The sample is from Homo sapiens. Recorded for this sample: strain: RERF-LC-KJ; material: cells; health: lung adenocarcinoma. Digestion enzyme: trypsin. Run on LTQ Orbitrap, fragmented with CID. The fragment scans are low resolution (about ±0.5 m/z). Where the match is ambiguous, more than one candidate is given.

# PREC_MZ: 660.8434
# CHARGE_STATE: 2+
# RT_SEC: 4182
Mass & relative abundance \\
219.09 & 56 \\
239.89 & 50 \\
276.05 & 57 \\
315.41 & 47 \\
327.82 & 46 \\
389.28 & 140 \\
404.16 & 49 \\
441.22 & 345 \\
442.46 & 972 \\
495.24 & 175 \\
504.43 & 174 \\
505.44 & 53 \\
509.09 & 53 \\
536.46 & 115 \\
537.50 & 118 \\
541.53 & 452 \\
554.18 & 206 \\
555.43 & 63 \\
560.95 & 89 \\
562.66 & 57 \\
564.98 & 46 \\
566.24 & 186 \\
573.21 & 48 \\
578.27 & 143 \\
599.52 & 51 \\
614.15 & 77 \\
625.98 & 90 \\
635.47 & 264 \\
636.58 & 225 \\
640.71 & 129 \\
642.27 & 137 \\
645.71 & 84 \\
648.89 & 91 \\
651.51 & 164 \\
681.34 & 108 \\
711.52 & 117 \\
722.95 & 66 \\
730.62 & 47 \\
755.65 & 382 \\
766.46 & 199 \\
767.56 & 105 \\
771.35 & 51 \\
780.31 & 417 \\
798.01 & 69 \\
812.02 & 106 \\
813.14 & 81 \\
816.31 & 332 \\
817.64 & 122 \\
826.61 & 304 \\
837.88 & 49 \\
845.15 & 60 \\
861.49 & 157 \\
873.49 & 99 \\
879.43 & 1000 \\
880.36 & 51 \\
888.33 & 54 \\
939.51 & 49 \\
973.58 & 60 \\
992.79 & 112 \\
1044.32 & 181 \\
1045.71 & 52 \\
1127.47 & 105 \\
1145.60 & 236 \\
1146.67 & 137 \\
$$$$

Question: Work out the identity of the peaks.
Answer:
651.51  y5
766.46  y6
879.43  y7
442.46  b4
555.43  b5
771.35  b7
861.49  y7-H2O
537.50  b5-H2O
767.56  y6 13C
880.36  y7 13C

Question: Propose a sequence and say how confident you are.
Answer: VARDIDTHTHR (fairly high, 95%)